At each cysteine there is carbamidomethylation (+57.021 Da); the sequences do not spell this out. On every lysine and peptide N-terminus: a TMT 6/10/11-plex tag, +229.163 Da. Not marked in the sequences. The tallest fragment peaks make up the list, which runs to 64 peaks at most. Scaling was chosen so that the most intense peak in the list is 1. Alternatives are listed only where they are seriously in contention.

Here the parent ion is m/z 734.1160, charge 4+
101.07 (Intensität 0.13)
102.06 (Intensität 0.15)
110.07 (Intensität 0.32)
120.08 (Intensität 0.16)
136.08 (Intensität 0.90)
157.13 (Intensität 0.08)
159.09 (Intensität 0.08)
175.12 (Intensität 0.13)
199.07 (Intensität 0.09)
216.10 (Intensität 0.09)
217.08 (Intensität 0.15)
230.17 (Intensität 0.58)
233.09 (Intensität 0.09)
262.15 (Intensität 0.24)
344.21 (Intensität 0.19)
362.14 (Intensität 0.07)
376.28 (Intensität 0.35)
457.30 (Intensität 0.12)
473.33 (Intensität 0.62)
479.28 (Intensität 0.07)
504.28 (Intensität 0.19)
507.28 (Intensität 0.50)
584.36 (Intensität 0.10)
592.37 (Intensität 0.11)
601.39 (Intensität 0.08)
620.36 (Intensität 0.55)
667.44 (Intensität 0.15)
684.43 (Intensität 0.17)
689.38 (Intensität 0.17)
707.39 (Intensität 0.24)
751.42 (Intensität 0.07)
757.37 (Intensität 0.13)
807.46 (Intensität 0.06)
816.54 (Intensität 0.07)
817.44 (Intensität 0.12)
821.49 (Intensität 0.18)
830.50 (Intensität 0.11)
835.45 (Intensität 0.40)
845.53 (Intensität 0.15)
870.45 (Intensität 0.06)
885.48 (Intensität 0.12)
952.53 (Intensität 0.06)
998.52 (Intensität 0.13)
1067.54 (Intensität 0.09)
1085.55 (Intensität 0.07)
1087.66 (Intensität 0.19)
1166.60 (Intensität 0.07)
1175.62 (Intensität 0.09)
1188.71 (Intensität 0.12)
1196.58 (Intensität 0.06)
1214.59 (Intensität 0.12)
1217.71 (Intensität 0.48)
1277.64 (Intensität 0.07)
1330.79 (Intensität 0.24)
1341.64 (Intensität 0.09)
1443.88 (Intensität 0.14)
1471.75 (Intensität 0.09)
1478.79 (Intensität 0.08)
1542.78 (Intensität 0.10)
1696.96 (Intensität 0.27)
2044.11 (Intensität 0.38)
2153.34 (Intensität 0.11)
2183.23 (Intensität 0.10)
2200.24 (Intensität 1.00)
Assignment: NYISQYSEIAIQMMM(ox)HM(ox)QPK
Chance of being right: 0.40
Other possibilities: NYISQYSEIAIQM(ox)MMHM(ox)QPK - 0.30; NYISQYSEIAIQMM(ox)MHM(ox)QPK - 0.30
Too few site-determining ions to place the modification firmly.
Source protein: Prosaposin (PSAP, P07602)
Location: 243-262
Annotation (top candidate): [(376.28, "y1"), (473.33, "y2"), (601.39, "y3"), (885.48, "y5"), (344.21, "b1"), (507.28, "b2"), (620.36, "b3"), (707.39, "b4"), (835.45, "b5"), (998.52, "b6"), (1085.55, "b7"), (1214.59, "b8"), (584.36, "y3-NH3"), (684.43, "y4-CH4SO"), (821.49, "y5-CH4SO"), (1471.75, "y10-CH4SO"), (1542.78, "y11-CH4SO"), (689.38, "b4-H2O"), (817.44, "b5-H2O"), (1067.54, "b7-H2O"), (1196.58, "b8-H2O"), (479.28, "a2"), (592.37, "a3"), (807.46, "a5"), (199.07, "int(SE-H2O)"), (216.10, "int(SQ)"), (217.08, "int(SE)"), (101.07, "immonium Q"), (102.06, "immonium E"), (110.07, "immonium H"), (136.08, "immonium Y"), (230.17, "whole tag")]

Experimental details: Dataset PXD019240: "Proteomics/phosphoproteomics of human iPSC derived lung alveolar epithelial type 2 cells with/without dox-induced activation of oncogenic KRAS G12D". The specimen is from Homo sapiens. The sample: strain: iPSC line with NKX2-1 GFP and SFTPC tdTomato reporters; material: iPSC-derived alveolar epithelial type 2 cells; genotype: doxycycline-inducible KRAS G12D in AAVS1; extract: whole proteome; tmt mix: doxycycline vs vehicle. Proteolysis was carried out with trypsin. Instrument used: Q Exactive HF-X. Fragment m/z values are singly charged equivalents where a charge could be assigned, and as recorded otherwise.